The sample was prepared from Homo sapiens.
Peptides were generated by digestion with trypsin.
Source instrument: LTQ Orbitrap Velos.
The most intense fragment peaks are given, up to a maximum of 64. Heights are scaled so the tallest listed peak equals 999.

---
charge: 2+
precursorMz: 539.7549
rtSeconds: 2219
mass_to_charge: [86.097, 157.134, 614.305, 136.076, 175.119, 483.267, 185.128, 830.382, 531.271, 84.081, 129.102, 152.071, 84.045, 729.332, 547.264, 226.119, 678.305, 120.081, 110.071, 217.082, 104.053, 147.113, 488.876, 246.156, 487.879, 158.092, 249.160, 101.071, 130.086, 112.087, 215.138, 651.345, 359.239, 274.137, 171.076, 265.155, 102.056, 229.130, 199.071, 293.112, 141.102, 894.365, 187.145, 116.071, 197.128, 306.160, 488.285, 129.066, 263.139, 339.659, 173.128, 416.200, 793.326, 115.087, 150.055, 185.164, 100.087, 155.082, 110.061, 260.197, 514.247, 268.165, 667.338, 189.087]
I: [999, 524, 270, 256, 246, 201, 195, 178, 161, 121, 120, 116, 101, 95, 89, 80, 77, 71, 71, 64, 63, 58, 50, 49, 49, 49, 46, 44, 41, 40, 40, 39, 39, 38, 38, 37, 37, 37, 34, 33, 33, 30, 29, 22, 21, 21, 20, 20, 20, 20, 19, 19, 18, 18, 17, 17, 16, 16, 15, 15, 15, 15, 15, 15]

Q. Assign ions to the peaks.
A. Imm-L/I at 86.10, a2 at 157.13, y5-CH4SO at 614.31, y1 at 175.12, b2 at 185.13, y7-CH4SO at 830.38, y4 at 531.27, Imm-Q-NH3 at 84.05, y6-CH4SO at 729.33, internal PQ at 226.12, y5 at 678.31, internal TD at 217.08, Imm-M at 104.05, y1-NH3 at 158.09, Imm-Q at 101.07, Imm-R-NH3 at 112.09, internal LT at 215.14, internal TD-H2O at 199.07, internal LT-CO at 187.15, internal LT-H2O at 197.13, y2 at 306.16, y5^2 at 339.66, y6 at 793.33, y4-NH3 at 514.25, b3-H2O at 268.17, internal TD-CO at 189.09

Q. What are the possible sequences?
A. ALTDM(+15.99)PQMR [98%]

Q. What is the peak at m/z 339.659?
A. For m/z 339.659, the assignment is y5^2: the last 5 residues (MPQMR), charge 2+.

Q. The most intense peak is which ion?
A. Ion Imm-L/I is the peak at m/z 86.097: the immonium ion of leucine or isoleucine.

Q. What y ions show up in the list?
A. y1, y2, y4, y5 and y6.